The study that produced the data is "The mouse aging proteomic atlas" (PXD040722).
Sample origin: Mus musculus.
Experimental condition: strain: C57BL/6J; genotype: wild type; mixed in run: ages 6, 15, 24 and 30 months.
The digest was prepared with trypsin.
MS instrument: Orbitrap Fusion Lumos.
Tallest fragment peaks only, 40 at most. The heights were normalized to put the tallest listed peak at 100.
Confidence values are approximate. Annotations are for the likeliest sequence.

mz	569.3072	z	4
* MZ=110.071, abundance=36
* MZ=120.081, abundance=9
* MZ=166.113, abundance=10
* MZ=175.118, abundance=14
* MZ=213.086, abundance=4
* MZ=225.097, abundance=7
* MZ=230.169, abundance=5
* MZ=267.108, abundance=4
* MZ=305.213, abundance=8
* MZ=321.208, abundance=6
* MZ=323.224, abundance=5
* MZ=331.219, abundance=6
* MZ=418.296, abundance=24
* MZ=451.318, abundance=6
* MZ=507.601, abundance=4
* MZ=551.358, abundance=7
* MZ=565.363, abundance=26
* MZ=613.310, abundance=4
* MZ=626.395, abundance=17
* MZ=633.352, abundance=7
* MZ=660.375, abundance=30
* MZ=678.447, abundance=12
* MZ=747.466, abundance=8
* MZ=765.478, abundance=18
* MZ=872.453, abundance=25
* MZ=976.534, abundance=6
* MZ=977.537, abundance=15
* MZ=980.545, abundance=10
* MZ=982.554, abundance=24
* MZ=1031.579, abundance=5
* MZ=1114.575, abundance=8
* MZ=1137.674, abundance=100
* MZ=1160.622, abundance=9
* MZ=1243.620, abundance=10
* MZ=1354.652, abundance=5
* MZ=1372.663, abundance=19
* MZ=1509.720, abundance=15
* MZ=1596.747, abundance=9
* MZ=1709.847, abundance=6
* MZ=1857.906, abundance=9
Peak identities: y1 +R (175.118), y2 +R (331.219), y2^2 (166.113), y5 +SIE (660.375), y7 +PD (872.453), y9 +LE (1114.575), y10 +E (1243.620), y11 +E (1372.663), y12 +H (1509.720), y13 +S (1596.747), y14 +L (1709.847), b1 +[TMTpro]-I (418.296), b2 +F (565.363), b3 +L (678.447), b4 +S (765.478), b6 +HE (1031.579), b7 +E (1160.622), y10-18^2 (613.310), y11-18 (1354.652), b4-18 (747.466), internal PD (213.086), internal SH (225.097), internal HE (267.108), imm H (110.071), imm F (120.081), tag ion (305.213)
Candidates, best first:
- [TMTpro]-IFLSHEELEPDSIERR [0.99]
Calculated mass: 2273.1977 Da
Matched intensity: 60%
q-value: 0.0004
From protein: Multidrug resistance-associated protein 1 (Abcc1, O35379)
Protein positions: 619-634
Taxon: Mus musculus
Measured neutral mass: 2273.200 Da
Order taken from the database: L8-E9, P10-D11, S12-E14